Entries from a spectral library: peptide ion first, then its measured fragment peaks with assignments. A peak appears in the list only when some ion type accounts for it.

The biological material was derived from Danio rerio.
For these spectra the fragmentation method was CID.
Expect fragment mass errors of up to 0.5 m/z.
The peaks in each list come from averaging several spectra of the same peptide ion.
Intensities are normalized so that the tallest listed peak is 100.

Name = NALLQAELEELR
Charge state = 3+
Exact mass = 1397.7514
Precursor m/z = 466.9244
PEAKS
[288.20,17%](y2)  [306.20,10%](b6++)  [330.20,48%](y5++)
[370.60,29%](b7++)  [412.20,21%](b4)  [417.20,57%](y3)
[418.20,17%](y3 isotope)  [427.20,58%](b8++)  [430.20,24%](y7++)
[461.20,26%](precursor-H2O+++)  [491.80,21%](b9++)  [494.20,10%](y8++)
[540.40,28%](b5)  [541.40,10%](b5 isotope)  [546.20,100%](y4)
[547.20,30%](y4 isotope)  [550.80,29%](y9++)  [556.20,11%](b10++)
[607.40,27%](y10++)  [611.40,20%](b6)  [612.40,9%](b6 isotope)
[612.80,10%](b11++)  [659.40,62%](y5)  [660.40,22%](y5 isotope)
[740.40,69%](b7)  [741.40,26%](b7 isotope)  [853.40,8%](b8)
END
Estimated probability: 99%

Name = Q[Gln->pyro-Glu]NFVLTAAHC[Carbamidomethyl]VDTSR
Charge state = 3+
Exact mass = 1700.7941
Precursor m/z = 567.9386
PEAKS
[363.00,11%](y3)  [437.40,51%](y7++)  [444.00,14%](a4 or y12+++)
[472.00,58%](b4)  [478.00,65%](y4)  [479.00,13%](y4 isotope)
[508.40,69%](y9++)  [559.00,81%](y10++)  [562.00,75%](precursor-H2O+++)
[585.00,31%](b5)  [612.60,33%](b11++)  [615.60,100%](y11++)
[665.60,12%](y12++)  [668.20,12%](b6-H2O)  [670.40,9%](b12++)
[738.60,7%](y13++)  [828.20,19%](b8)
END
Estimated probability: 99%